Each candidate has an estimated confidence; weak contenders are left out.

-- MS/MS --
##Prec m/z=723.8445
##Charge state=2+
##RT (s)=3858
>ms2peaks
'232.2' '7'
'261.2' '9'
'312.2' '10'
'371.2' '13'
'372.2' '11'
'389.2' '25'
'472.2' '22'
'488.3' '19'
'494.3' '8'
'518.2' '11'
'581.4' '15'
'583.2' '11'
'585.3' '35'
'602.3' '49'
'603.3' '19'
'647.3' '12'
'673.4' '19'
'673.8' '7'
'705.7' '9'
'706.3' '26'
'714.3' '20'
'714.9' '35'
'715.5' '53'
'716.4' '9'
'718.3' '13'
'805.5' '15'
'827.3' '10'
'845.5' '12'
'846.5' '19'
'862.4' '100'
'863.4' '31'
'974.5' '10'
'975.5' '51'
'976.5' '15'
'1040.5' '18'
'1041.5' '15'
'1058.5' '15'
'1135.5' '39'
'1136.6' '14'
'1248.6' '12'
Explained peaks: 389.2 (y3), 518.2 (y4), 647.3 (y5), 718.3 (y6), 805.5 (y7), 862.4 (y8), 975.5 (y9), 488.3 (y9 2+), 1135.5 (y10), 1248.6 (y11), 673.4 (y12 2+), 312.2 (b3), 472.2 (b4), 585.3 (b5), 1058.5 (b10), 371.2 (y3-H2O), 1040.5 (b10-H2O), 714.9 (precursor-H2O 2+), 863.4 (y8 13C), 976.5 (y9 13C), 1041.5 (b10-H2O 13C), 1136.6 (y10 13C)
Best candidate: TPLC(cam)IGSAEEVDR, high
Formula: C59H99N17O23S | Monoisotopic mass: 1445.6820 Da | Precursor error: -5.2 ppm | Explained intensity: 64% | Bonds covered: 10 of 12 | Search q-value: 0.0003 | Source protein: fructose-bisphosphatase (SBP, A3QSR9) | Residues: 341-353 | Order not shown by the fragments: V11-R13

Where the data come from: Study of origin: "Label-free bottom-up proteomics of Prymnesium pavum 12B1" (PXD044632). Material from Prymnesium parvum was analysed. The sample: strain: 12B1; material: lyophilized cell pellet; extract: tryptic peptides (urea/SDS lysate). Protein cleavage by trypsin. The measurements used Orbitrap Fusion as the mass spectrometer and CID for fragmentation. MS2 resolution: low (0.5 m/z tolerance).